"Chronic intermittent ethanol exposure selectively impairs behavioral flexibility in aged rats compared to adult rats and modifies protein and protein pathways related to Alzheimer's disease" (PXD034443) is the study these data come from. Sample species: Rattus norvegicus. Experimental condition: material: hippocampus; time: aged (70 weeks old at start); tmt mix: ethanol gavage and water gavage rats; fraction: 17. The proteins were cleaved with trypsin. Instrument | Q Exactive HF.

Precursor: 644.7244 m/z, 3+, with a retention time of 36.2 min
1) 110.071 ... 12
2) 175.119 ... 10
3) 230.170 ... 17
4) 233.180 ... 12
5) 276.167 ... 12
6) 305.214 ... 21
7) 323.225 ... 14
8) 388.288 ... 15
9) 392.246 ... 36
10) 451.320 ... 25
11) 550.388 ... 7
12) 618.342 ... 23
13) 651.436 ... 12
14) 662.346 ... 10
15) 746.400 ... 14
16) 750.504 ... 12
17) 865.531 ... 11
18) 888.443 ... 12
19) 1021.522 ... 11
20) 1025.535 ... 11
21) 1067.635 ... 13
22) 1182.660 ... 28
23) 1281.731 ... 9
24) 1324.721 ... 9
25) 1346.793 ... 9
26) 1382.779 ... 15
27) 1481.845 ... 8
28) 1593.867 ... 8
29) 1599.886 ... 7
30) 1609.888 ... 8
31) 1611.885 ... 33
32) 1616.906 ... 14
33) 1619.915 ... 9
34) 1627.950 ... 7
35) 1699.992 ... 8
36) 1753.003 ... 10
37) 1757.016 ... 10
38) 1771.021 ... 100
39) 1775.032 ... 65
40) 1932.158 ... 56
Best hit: (+304.21)-SK(+304.21)QDDVTVK(+304.21), 99%
Mods: a TMTpro tag on the N-terminus, a TMTpro tag on K2 and a TMTpro tag on K9; Molecular formula: C66[13C]21H149N15[15N]6O26; Precursor mass error: +0.2 ppm; Cleavages seen: 6 of 8; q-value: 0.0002; From protein: Monocarboxylate transporter 2 (Slc16a7, Q63344); Protein positions: 464-472; Stretches of unproven order: K2-D4
Marked peaks: y1 (451.32); y2 (550.39); y3 (651.44); y4 (750.50); y5 (865.53); b1 (392.25); b4 (1067.64); b5 (1182.66); b6 (1281.73); b7 (1382.78); b8 (1481.85); precursor (1932.16); cleaved tag (305.21)